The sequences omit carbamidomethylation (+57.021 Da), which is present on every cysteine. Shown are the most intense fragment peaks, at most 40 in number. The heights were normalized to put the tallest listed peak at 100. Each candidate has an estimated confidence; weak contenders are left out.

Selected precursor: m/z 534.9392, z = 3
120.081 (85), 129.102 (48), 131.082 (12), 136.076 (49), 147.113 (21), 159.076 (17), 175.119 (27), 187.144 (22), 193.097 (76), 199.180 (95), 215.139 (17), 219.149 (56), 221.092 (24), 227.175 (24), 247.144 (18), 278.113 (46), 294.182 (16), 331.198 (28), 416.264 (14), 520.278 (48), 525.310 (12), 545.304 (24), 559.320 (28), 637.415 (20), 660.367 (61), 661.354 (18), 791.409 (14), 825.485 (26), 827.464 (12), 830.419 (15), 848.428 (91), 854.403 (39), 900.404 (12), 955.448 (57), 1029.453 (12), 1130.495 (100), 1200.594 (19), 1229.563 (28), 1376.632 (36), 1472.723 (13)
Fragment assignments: 147.113 (y1 +K), 331.198 (y3 +PS), 900.404 (y8), 1029.453 (y9 +E), 1130.495 (y10 +T), 1229.563 (y11 +V), 1376.632 (y12 +F), 227.175 (b2 +LI), 129.102 (y1-18), 199.180 (a2), 120.081 (F immonium)
Rank 1: LIFVTEEDHSTPSK
Match confidence: near certain, 99%
Formula: C71H111N17O25
Explained intensity: 35%
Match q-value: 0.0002
Stretches of unproven order: E7-T11, P12-S13

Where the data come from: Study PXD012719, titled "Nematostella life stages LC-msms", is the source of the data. Organism(s): Nematostella vectensis. Enzyme: trypsin. Mass spectrometer used: Q Exactive. These are deconvoluted peaks, so an ion of higher charge, the precursor included, can appear at its 1+ m/z.